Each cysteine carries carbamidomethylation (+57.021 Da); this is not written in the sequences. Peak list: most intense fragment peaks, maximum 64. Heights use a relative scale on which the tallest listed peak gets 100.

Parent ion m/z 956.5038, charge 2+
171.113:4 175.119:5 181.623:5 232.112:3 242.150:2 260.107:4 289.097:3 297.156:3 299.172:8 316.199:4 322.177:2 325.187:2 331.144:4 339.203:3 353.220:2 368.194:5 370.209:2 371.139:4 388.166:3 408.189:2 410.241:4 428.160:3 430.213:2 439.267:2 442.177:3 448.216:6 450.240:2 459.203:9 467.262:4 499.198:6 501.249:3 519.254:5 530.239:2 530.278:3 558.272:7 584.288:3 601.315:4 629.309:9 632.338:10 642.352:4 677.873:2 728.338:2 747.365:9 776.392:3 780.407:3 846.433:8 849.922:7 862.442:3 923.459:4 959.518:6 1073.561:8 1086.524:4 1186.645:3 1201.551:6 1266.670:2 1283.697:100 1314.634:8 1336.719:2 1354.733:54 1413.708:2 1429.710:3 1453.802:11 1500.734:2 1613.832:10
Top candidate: GLQCVAPLNLVDLAGSER (99%)
Modifications: only the fixed ones | Chemical formula: C81H138N24O27S | Calculated monoisotopic mass: 1910.9884 Da | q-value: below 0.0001 | Observed mass: 1910.993 Da | Stretches of unproven order: G1-L2, G15-E17
Fragment annotation: 171.11: b2; 175.12: y1; 232.11: internal CV-CO; 242.15: internal LQ; 260.11: internal CV; 289.10: internal QC; 299.17: b3; 325.19: internal PLN; 331.14: internal CVA; 388.17: internal QCV; 442.18: b4-NH3; 448.22: y4; 459.20: b4; 501.25: internal LQCV; 519.25: y5; 530.28: a5; 558.27: b5; 601.32: a6; 629.31: b6; 632.34: y6; 642.35: y12^2+; 677.87: y13^2+; 747.37: y7; 846.43: y8; 862.44: y16-H2O^2+; 959.52: y9; 1073.56: y10; 1186.65: y11; 1266.67: y12-NH3; 1283.70: y12; 1336.72: y13-H2O; 1354.73: y13; 1453.80: y14; 1613.83: y15
Probable second peptide in the scan: LTPTSVLDYFGTESVQR, charge 2, m/z 956.99; its peaks: 776.39: y7; 923.46: y8; 1086.52: y9; 1201.55: y10; 1314.63: y11; 1413.71: y12; 1500.73: y13

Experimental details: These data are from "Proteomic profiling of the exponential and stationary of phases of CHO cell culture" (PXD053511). Sample from Cricetulus griseus. Sample conditions: strain: CHO-K1GS (non-antibody producing); material: cell pellet; medium: CD FortiCHO with 4 mM L-glutamine; treatment: cycloheximide before harvest; dose: 100 µg/ml for 5 min; time: 96 h (exponential phase). The proteins were cleaved with trypsin. Tandem mass spectra were obtained on Orbitrap Eclipse by means of HCD fragmentation.